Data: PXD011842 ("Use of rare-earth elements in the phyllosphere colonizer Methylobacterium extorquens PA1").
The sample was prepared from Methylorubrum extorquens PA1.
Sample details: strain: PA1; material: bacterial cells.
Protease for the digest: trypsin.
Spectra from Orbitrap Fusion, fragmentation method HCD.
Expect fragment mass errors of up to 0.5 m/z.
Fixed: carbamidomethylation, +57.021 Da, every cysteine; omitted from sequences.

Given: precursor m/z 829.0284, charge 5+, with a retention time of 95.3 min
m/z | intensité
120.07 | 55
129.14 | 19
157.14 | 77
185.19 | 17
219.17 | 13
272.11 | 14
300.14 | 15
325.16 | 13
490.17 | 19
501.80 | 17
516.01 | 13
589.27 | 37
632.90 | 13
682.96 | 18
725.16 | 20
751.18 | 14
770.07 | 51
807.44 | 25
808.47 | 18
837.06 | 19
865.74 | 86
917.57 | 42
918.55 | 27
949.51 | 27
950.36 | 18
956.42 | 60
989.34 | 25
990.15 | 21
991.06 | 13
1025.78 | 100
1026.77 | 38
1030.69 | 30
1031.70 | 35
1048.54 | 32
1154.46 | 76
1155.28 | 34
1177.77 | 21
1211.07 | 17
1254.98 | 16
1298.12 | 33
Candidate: AIDAAGHPALLFVDGVSSIGSLPFKADEWKVDCAIAGSQK (probable, 90%)
Molecular formula: C186H290N48O57S
Monoisotopic mass: 4140.0990 Da
Mass error: +1.6 ppm
Bond coverage: 12 of 39
Order not fixed by the main ion series: A1-I2, A4-L10, V13-G15, G20-L22, P23-K30, D32-K40
Explained peaks: 949.51 = y(9)+, 1048.54 = y(10)+ +V, 1025.78 = y(18)++, 1154.46 = y(21)++ +GSL, 770.07 = y(21)+++, 1211.07 = y(22)++ +I, 807.44 = y(22)+++, 1298.12 = y(24)++ +SS, 865.74 = y(24)+++, 185.19 = b(2)+ +AI, 300.14 = b(3)+ +D, 917.57 = b(10)+, 1030.69 = b(11)+ +L, 516.01 = b(11)++, 1177.77 = b(12)+ +F, 725.16 = b(15)++ +VDG, 129.14 = y(1)-H2O+, 157.14 = a(2)+, 589.27 = b(12)++ or y(11)++, 120.07 = imm F, 918.55 = b(10)+ iso1, 950.36 = y(9)+ iso1